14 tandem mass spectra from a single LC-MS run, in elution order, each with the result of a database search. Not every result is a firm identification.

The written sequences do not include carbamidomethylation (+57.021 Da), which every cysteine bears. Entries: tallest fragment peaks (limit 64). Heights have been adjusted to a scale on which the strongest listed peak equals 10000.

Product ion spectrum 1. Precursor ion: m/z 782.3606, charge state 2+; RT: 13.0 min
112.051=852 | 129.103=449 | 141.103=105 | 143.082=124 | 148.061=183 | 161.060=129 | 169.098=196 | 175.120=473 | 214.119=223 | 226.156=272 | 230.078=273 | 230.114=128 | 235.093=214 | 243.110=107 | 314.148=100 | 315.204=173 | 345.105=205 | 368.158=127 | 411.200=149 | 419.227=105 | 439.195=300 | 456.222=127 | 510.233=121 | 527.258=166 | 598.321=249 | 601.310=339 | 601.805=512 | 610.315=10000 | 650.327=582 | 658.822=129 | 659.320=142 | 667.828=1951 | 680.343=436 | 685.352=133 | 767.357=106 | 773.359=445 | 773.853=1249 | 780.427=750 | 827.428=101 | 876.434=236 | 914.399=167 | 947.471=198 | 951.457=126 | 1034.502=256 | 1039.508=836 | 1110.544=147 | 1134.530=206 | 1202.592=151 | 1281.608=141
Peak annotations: 175.120: y1 | 650.327: y6 | 610.315: y12²⁺ | 667.828: y13²⁺ | 230.078: b2 | 345.105: b3 | 914.399: b9 | 876.434: y8-NH3 | 947.471: y9-NH3 | 1034.502: y10-NH3 | 1202.592: y12-NH3 | 601.310: y12-H2O²⁺ | 601.805: y12-NH3²⁺ | 658.822: y13-H2O²⁺ | 659.320: y13-NH3²⁺ | 773.359: precursor-H2O²⁺ | 773.853: precursor-NH3²⁺ | 141.103: int. PA-CO | 169.098: int. PA | 230.114: int. ASA
Hits:
1. NDDPASASRPFSGSR, 90%
Molecular formula: C63H98N22O25
Order not shown by the fragments: N1-D2, P4-R9, P10-S14

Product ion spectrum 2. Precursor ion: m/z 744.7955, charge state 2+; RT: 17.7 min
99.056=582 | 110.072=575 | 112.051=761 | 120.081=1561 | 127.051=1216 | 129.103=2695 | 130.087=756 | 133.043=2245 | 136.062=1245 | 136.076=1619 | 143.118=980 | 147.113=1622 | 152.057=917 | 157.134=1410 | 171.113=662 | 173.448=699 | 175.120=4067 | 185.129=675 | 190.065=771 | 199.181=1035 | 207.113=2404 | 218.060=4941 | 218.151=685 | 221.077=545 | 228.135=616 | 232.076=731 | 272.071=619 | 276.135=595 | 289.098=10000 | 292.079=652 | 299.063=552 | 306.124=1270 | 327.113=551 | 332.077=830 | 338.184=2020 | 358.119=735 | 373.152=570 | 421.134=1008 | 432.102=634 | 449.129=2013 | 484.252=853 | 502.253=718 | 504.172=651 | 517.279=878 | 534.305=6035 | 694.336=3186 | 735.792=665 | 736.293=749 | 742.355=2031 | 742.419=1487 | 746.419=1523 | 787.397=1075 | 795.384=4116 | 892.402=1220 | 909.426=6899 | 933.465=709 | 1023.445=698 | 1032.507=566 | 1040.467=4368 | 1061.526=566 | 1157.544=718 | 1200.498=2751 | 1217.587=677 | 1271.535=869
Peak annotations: 175.120: y1 | 338.184: y2 | 534.305: y4 | 694.336: y5 | 795.384: y6 | 909.426: y7 | 1040.467: y8 | 1200.498: y9 | 1271.535: y10 | 218.060: b2 | 289.098: b3 | 449.129: b4 | 517.279: y4-NH3 | 892.402: y7-NH3 | 1023.445: y8-NH3 | 133.043: a1 | 190.065: a2 | 421.134: a4 | 735.792: precursor-H2O²⁺ | 232.076: int. AC | 292.079: int. CM | 136.076: Imm-Y | 736.293: precursor-H2O²⁺+i
Hits:
1. CGACMNTCPVYR, 99%
Molecular formula: C58H93N19O19S4
Order not shown by the fragments: C1-G2, P9-V10

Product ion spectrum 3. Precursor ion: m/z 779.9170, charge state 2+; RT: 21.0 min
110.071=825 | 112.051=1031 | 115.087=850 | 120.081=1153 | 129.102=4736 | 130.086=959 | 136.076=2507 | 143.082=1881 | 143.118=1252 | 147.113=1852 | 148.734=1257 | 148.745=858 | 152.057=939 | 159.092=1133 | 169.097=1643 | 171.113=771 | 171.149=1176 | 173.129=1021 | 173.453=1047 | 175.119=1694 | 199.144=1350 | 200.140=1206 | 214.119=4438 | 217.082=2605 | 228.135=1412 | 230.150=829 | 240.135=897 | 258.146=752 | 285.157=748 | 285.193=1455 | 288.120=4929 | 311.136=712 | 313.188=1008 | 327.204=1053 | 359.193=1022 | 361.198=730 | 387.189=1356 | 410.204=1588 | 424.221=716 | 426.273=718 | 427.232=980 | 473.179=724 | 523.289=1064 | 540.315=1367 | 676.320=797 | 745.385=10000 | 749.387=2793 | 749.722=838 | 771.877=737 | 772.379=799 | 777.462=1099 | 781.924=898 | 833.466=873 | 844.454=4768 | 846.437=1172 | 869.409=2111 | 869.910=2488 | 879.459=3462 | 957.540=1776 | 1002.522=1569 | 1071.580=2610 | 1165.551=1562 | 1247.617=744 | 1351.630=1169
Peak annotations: 147.113: y1 | 846.437: y8 | 1002.522: y10 | 1247.617: y12 | 426.273: b4 | 129.102: y1-H2O | 130.086: y1-NH3 | 200.140: y2-H2O | 772.379: y7-NH3
Hits:
1. IVVNMGVGEAKENAK, 90%
Molecular formula: C66H115N19O22S
Order not shown by the fragments: I1-V3, G6-V7, G8-A14

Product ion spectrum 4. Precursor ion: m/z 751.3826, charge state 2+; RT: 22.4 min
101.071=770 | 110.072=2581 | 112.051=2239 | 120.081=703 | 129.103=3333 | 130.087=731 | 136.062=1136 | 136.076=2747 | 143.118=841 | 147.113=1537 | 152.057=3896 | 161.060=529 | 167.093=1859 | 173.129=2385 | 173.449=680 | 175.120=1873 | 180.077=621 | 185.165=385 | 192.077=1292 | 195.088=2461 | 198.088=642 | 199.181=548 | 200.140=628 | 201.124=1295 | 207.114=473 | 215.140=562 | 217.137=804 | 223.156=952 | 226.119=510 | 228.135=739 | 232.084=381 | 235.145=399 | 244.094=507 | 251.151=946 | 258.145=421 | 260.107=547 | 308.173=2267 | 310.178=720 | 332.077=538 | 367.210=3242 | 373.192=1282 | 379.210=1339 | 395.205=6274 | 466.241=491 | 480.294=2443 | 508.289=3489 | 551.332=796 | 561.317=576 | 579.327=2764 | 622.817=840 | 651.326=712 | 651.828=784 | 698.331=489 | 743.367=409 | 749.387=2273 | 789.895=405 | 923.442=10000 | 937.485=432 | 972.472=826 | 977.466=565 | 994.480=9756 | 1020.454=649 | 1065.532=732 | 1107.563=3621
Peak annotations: 175.120: y1 | 698.331: y5 | 923.442: y7 | 994.480: y8 | 1107.563: y9 | 622.817: y10²⁺ | 651.326: y11²⁺ | 201.124: b2 | 258.145: b3 | 395.205: b4 | 508.289: b5 | 579.327: b6 | 561.317: b6-H2O | 173.129: a2 | 367.210: a4 | 480.294: a5 | 551.332: a6 | 167.093: int. GH-CO | 195.088: int. GH | 223.156: int. HI-CO | 226.119: int. PQ | 251.151: int. HI | 260.107: int. MQ | 308.173: int. IGH | 379.210: int. GHIA | 101.071: Imm-Q | 110.072: Imm-H | 136.076: Imm-Y | 651.828: y11²⁺+i
Hits:
1. SIGHIAPQYTMQR, 99%
Molecular formula: C65H104N20O19S
Order not shown by the fragments: S1-I2, P7-Q8, Y9-Q12

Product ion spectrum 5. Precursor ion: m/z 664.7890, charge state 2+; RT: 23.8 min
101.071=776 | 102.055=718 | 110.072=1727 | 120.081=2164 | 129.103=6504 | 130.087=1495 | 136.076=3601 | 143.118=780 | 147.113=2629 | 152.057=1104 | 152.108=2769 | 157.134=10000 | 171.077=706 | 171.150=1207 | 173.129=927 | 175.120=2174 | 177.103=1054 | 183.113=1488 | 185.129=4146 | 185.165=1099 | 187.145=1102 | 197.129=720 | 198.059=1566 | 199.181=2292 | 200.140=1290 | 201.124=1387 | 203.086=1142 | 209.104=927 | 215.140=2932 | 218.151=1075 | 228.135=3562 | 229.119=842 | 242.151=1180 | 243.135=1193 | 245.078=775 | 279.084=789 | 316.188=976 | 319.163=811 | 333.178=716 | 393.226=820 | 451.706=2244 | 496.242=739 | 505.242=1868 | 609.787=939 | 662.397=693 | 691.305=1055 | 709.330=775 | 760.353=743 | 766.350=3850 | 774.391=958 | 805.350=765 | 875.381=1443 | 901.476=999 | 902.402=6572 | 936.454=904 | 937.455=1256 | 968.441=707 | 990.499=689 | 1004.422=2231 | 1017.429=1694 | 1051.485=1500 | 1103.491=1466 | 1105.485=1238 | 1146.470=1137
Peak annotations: 175.120: y1 | 393.226: y3 | 709.330: y7 | 766.350: y8 | 936.454: y10 | 279.084: b2 | 120.081: Imm-F
Hits:
1. M[Oxidation]MNGIGGSGDFAR, 55%
2. MM[Oxidation]NGIGGSGDFAR, 35%
These differ only in where the modification sits.

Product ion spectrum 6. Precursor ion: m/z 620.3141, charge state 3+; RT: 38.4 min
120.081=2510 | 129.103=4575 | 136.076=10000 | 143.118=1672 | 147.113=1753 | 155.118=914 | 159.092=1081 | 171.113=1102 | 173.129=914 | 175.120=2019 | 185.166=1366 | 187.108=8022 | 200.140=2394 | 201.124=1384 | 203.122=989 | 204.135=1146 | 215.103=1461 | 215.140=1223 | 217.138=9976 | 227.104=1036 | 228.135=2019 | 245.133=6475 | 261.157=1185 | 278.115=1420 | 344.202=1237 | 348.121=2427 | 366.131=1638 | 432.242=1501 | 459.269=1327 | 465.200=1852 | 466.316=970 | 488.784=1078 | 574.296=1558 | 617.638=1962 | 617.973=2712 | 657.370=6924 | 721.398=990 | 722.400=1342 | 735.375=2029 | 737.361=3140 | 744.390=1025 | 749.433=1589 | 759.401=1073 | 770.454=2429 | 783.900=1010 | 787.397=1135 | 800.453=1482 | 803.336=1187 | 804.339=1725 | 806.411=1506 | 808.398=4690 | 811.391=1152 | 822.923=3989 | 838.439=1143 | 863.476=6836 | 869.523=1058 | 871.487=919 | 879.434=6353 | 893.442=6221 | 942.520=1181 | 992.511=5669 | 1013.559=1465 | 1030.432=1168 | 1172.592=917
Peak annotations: 147.113: y1 | 204.135: y2 | 759.401: y7 | 1172.592: y11 | 822.923: y15²⁺ | 215.103: b2 | 129.103: y1-H2O | 735.375: y13-NH3²⁺ | 187.108: a2 | 159.092: Imm-W
Hits:
1. DVSAWKGNELQNEALGK, 90%
Molecular formula: C80H127N23O28
Order not shown by the fragments: D1-V2, S3-K6, G7-L10, Q11-L15
Another precursor seems to contribute: VRPLPADNIAAYDNAVR/3 at m/z 619.00, with 175.120: y1 | 459.269: y4 | 466.316: b4 | 574.296: y5 | 737.361: y6 | 749.433: b7 | 808.398: y7 | 863.476: b8 | 879.434: y8

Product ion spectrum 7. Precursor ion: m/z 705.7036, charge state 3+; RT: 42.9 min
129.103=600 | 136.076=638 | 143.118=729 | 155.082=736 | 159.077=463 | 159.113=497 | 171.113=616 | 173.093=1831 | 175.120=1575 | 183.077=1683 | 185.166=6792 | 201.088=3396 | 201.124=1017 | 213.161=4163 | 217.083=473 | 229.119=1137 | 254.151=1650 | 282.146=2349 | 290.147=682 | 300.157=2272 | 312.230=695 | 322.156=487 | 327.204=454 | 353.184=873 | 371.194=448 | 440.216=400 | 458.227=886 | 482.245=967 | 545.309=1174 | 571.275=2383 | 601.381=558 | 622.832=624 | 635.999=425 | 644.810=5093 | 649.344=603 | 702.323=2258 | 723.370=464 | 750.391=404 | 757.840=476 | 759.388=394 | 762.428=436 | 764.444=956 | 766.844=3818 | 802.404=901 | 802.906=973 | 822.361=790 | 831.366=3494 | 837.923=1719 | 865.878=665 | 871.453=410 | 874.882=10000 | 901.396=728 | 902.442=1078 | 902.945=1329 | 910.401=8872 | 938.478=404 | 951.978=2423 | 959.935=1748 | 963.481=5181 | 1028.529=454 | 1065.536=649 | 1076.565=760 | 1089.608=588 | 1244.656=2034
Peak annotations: 963.481: y8 | 482.245: y8²⁺ | 1076.565: y9 | 1244.656: y11 | 622.832: y11²⁺ | 723.370: y13²⁺ | 802.404: y15²⁺ | 837.923: y16²⁺ | 902.442: y17²⁺ | 951.978: y18²⁺ | 213.161: b2 | 312.230: b3 | 871.453: b9 | 129.103: y1-H2O | 185.166: a2 | 282.146: int. VEA-H2O | 300.157: int. VEA | 802.906: y15²⁺+i | 902.945: y17²⁺+i
Hits:
1. IVVEASASNPALPFEEKEGK, 90%
Molecular formula: C94H151N23O32
Order not shown by the fragments: I1-V2, S6-A7, S8-N9, P10-A11, P13-K20

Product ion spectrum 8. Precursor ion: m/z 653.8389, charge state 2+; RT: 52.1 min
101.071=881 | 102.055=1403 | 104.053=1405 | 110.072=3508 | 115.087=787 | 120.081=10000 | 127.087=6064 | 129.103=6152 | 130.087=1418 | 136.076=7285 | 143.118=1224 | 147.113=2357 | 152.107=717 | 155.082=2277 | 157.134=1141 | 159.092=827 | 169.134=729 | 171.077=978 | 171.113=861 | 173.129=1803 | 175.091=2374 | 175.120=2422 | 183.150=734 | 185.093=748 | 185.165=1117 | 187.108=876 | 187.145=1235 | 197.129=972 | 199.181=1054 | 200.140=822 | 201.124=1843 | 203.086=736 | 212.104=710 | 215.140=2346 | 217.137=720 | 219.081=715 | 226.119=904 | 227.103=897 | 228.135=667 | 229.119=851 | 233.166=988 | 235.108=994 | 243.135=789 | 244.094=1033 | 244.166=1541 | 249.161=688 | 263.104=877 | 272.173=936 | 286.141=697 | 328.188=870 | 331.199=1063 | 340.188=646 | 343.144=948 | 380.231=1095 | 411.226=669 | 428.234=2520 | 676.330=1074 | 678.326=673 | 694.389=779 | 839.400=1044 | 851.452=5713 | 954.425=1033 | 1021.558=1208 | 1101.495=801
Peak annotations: 147.113: y1 | 411.226: y3 | 851.452: y7 | 1021.558: y9 | 155.082: b2 | 343.144: b4 | 129.103: y1-H2O | 130.087: y1-NH3 | 127.087: a2 | 340.188: int. LPE | 102.055: Imm-E | 104.053: Imm-M | 136.076: Imm-Y
Hits:
1. GPMGLPELTTYK, 99%
Molecular formula: C59H95N13O18S
Order not shown by the fragments: G1-P2, P6-T9, T10-Y11

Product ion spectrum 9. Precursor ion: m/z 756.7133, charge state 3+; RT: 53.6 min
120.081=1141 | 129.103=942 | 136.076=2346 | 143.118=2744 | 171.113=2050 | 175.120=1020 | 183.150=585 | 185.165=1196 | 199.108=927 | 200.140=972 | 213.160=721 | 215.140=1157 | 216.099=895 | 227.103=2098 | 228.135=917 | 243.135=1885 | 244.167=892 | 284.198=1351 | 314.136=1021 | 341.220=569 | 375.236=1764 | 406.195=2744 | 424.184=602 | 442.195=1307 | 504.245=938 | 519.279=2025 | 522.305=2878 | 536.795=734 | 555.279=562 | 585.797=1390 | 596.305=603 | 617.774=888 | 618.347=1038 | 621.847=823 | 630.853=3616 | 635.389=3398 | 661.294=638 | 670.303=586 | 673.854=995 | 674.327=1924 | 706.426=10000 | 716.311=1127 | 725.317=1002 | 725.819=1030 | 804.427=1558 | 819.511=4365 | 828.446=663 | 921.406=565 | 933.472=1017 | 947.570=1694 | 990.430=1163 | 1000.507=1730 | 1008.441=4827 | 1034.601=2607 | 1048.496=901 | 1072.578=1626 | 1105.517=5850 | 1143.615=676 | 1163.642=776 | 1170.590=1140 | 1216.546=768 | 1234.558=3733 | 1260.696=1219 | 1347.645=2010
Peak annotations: 175.120: y1 | 375.236: y3 | 522.305: y4 | 635.389: y5 | 706.426: y6 | 819.511: y7 | 947.570: y8 | 1034.601: y9 | 1163.642: y10 | 1260.696: y11 | 630.853: y11²⁺ | 921.406: b9 | 1008.441: b10 | 617.774: b12²⁺ | 661.294: b13²⁺ | 725.317: b14²⁺ | 621.847: y11-H2O²⁺ | 424.184: b8-NH3²⁺ | 990.430: b10-H2O | 716.311: b14-H2O²⁺ | 199.108: int. PE-CO | 216.099: int. SQ | 227.103: int. PE | 314.136: int. SPE | 442.195: int. PESQ | 555.279: int. PESQI | 120.081: Imm-F | 136.076: Imm-Y | 725.819: b14²⁺+i
Hits:
1. YGQGKNDTGSPESQIALFSIR, 99%
Molecular formula: C98H154N28O34
Order not shown by the fragments: Y1-G9, S19-I20

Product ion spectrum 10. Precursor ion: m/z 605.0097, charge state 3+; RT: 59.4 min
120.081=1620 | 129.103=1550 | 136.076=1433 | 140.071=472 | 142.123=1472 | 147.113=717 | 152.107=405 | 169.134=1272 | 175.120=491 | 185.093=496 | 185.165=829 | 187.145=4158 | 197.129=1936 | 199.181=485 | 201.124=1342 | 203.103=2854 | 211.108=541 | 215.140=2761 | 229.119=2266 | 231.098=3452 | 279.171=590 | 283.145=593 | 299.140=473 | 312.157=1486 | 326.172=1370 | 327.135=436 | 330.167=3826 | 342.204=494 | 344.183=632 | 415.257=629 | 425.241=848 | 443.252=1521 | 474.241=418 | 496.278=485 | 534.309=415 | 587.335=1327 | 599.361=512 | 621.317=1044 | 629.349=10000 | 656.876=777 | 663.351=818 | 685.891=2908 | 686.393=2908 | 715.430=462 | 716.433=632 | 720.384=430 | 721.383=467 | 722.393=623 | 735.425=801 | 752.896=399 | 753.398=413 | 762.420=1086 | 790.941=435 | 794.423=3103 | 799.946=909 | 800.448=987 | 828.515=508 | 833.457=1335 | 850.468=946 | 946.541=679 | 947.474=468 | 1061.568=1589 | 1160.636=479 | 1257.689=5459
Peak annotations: 147.113: y1 | 534.309: y4 | 663.351: y5 | 762.420: y6 | 833.457: y7 | 946.541: y8 | 1061.568: y9 | 1160.636: y10 | 1257.689: y11 | 629.349: y11²⁺ | 685.891: y12²⁺ | 735.425: y13²⁺ | 799.946: y14²⁺ | 850.468: y15²⁺ | 215.140: b2 | 344.183: b3 | 443.252: b4 | 129.103: y1-H2O | 790.941: y14-H2O²⁺ | 197.129: b2-H2O | 326.172: b3-H2O | 425.241: b4-H2O | 187.145: a2 | 415.257: a4 | 201.124: int. EV-CO | 203.103: int. TE-CO | 211.108: int. EV-H2O | 229.119: int. EV | 231.098: int. TE | 312.157: int. PVD | 330.167: int. TEV | 342.204: int. EVI | 496.278: int. PVDLA | 686.393: y12²⁺+i | 800.448: y14²⁺+i
Hits:
1. ITEVIPVDLAVEQMKK, 99%
Molecular formula: C81H141N19O25S
Order not shown by the fragments: Q13-K15

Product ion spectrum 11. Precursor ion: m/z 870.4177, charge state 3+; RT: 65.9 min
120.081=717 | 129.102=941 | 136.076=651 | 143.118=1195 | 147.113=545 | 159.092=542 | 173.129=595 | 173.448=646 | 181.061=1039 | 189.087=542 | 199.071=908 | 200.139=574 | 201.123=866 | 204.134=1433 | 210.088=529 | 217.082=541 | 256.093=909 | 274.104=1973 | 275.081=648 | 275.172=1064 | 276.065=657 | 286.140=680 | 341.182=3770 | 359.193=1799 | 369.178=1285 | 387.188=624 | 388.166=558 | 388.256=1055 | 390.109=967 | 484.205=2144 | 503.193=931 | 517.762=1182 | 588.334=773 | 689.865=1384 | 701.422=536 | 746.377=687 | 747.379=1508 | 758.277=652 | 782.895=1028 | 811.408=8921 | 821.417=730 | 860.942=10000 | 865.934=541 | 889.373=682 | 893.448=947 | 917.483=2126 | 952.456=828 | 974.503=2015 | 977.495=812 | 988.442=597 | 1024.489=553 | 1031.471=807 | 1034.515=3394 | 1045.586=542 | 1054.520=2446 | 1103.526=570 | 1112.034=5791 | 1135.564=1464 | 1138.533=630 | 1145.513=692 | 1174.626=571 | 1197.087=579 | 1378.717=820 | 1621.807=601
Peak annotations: 147.113: y1 | 204.134: y2 | 275.172: y3 | 388.256: y4 | 588.334: y6 | 701.422: y7 | 1045.586: y10 | 1174.626: y11 | 1378.717: y13 | 689.865: y13²⁺ | 747.379: y14²⁺ | 782.895: y15²⁺ | 1621.807: y16 | 811.408: y16²⁺ | 860.942: y17²⁺ | 917.483: y18²⁺ | 974.503: y19²⁺ | 1054.520: y20²⁺ | 1112.034: y21²⁺ | 1197.087: y23²⁺ | 217.082: b2 | 274.104: b3 | 387.188: b4 | 889.373: b8 | 988.442: b9 | 129.102: y1-H2O | 1103.526: y21-NH3²⁺ | 199.071: b2-H2O | 256.093: b3-H2O | 369.178: b4-H2O | 484.205: b5-H2O | 758.277: b7-H2O | 189.087: a2 | 359.193: a4 | 275.081: int. CN | 276.065: int. DC | 286.140: int. GID | 388.166: int. CNI | 390.109: int. DCN | 503.193: int. IDCN | 120.081: Imm-F
Hits:
1. ESGIDCNIVGADGFESEKLAELAGK, 99%
Molecular formula: C110H177N29O42S
Order not shown by the fragments: E1-S2, G13-F14, S16-K18, A20-E21

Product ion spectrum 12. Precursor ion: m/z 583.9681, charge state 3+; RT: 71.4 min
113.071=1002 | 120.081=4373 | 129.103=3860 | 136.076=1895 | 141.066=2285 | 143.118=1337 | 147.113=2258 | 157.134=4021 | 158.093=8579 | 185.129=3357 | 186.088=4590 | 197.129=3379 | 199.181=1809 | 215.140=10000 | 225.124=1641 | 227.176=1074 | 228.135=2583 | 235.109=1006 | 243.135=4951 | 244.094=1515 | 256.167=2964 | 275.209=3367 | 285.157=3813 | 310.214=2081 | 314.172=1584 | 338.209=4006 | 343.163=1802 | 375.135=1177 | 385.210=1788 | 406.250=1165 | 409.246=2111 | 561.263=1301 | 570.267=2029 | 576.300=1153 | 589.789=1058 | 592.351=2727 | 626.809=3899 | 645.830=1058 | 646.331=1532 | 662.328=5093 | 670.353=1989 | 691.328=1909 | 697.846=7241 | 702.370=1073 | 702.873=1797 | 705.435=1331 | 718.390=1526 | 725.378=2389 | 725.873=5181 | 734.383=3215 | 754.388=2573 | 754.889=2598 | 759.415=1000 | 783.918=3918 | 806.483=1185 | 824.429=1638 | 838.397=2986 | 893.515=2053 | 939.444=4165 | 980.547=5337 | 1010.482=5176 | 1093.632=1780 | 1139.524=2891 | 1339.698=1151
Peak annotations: 147.113: y1 | 275.209: y2 | 576.300: y5 | 691.328: y6 | 838.397: y7 | 939.444: y8 | 1010.482: y9 | 1139.524: y10 | 570.267: y10²⁺ | 626.809: y11²⁺ | 662.328: y12²⁺ | 697.846: y13²⁺ | 754.388: y14²⁺ | 243.135: b2 | 129.103: y1-H2O | 561.263: y10-H2O²⁺ | 225.124: b2-H2O | 338.209: b3-H2O | 409.246: b4-H2O | 215.140: a2 | 157.134: int. IA-CO | 185.129: int. IA | 199.181: int. LI-CO | 227.176: int. LI | 256.167: int. IAA | 314.172: int. ALE | 385.210: int. AALE | 120.081: Imm-F | 754.889: y14²⁺+i
Hits:
1. ELIAALEATFDDADKK, 99%
Molecular formula: C77H124N18O28
Order not shown by the fragments: E1-L2, D12-D14

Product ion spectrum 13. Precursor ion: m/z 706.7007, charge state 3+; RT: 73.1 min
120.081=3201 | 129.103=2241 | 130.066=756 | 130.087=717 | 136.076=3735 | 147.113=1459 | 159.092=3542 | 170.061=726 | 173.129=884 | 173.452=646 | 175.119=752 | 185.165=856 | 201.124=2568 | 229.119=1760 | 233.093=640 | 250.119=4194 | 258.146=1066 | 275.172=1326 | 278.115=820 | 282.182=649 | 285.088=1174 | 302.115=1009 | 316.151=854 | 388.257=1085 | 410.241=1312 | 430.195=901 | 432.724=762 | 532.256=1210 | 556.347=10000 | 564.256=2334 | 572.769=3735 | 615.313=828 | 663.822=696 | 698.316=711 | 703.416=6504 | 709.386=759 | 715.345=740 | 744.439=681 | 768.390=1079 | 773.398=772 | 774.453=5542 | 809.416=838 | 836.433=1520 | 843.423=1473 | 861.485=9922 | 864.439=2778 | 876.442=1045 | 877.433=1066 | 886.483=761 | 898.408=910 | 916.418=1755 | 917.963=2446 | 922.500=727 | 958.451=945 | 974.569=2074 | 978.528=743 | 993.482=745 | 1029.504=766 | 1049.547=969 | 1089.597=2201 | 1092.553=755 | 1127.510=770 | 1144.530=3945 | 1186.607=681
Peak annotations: 147.113: y1 | 275.172: y2 | 388.257: y3 | 556.347: y5 | 703.416: y6 | 774.453: y7 | 861.485: y8 | 974.569: y9 | 1089.597: y10 | 302.115: b2 | 715.345: b6 | 916.418: b9 | 1029.504: b10 | 1144.530: b11 | 572.769: b11²⁺ | 129.103: y1-H2O | 130.087: y1-NH3 | 258.146: y2-NH3 | 698.316: b6-NH3 | 898.408: b9-H2O | 1127.510: b11-NH3 | 564.256: b11-NH3²⁺ | 663.822: b13-H2O²⁺ | 173.129: int. SL-CO | 201.124: int. SL | 229.119: int. DL | 282.182: int. PAL | 316.151: int. SLD | 410.241: int. PALQ | 120.081: Imm-F | 159.092: Imm-W
Hits:
1. WDGKDLGGSLDLSAFPALQK, 99%
Molecular formula: C96H148N24O30
Order not shown by the fragments: W1-D2, G3-L6, G7-S9, P16-A17

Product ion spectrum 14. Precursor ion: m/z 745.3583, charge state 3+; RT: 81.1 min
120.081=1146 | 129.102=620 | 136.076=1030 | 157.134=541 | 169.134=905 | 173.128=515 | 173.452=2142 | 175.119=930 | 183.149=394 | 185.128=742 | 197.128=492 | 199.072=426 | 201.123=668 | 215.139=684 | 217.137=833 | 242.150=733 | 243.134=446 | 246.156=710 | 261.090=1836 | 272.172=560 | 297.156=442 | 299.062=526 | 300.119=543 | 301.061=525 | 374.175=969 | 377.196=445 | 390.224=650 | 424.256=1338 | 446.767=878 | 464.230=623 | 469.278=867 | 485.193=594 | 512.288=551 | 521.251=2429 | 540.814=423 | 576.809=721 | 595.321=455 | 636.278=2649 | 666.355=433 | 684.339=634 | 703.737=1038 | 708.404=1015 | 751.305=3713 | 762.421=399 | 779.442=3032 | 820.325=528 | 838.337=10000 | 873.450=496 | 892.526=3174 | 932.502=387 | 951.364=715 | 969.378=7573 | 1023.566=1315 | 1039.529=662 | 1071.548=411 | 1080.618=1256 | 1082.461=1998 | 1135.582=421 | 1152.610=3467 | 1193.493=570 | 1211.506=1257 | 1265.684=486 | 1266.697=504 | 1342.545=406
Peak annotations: 175.119: y1 | 246.156: y2 | 377.196: y3 | 464.230: y4 | 521.251: y5 | 636.278: y6 | 751.305: y7 | 838.337: y8 | 969.378: y9 | 485.193: y9²⁺ | 1082.461: y10 | 1211.506: y11 | 1342.545: y12 | 185.128: b2 | 242.150: b3 | 469.278: b5 | 708.404: b8 | 779.442: b9 | 892.526: b10 | 1023.566: b11 | 1152.610: b12 | 1265.684: b13 | 820.325: y8-H2O | 951.364: y9-H2O | 1193.493: y11-H2O | 762.421: b9-NH3 | 1135.582: b12-NH3 | 157.134: a2 | 215.139: int. EI-CO | 243.134: int. EI | 261.090: int. ME | 374.175: int. LME | 424.256: int. PAAAL | 1266.697: b13+i
Hits:
1. LAGLNPAAALMEIMSDDGSMAR, 99%
Molecular formula: C92H156N26O32S3
Order not shown by the fragments: L1-A2, L4-N5, P6-A8

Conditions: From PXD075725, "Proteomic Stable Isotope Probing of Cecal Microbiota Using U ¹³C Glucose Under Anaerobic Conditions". The peptides result from digestion with trypsin. Measured on Orbitrap Fusion Lumos (HCD).